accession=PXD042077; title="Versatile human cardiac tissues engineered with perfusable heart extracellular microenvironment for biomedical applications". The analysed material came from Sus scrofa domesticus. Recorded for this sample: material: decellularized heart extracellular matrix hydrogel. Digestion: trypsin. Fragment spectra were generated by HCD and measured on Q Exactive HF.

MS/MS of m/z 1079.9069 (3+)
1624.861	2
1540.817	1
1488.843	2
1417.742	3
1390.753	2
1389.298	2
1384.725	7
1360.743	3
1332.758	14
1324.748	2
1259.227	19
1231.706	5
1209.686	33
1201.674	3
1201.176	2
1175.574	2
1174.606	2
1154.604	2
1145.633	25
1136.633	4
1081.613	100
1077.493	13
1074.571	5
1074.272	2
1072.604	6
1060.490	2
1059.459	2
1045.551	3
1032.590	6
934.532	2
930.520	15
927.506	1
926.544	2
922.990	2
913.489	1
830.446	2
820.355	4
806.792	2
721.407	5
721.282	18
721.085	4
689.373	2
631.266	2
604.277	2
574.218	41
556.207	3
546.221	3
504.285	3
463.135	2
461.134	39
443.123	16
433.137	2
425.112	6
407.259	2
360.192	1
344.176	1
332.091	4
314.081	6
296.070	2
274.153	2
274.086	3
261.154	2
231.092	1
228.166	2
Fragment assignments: 314.081: b3-H2O, 332.091: b3, 360.192: y3, 433.137: a4, 443.123: b4-H2O, 461.134: b4, 504.285: int(FVKE), 546.221: a5, 556.207: b5-H2O, 574.218: b5, 689.373: y6, 721.282: b6, 820.355: b7, 913.489: y8-NH3, 927.506: b16++, 930.520: y8, 934.532: y16++, 1032.590: y18++, 1045.551: y9, 1072.604: y19-NH3++, 1077.493: b9, 1136.633: y20-H2O++, 1145.633: y20++, 1154.604: b20++, 1174.606: y10, 1201.176: y21-NH3++, 1201.674: y21-NH3++ iso1, 1209.686: y21++, 1259.227: y22++, 1332.758: y23++, 1384.725: y12, 1389.298: y24++, 1540.817: y13, 1624.861: y14-NH3
Ranking: {"C(pyrocam)STELFVKEPPVLITRPLEDQLVMVGQR": "70%"}
Measured neutral mass: 3236.699 Da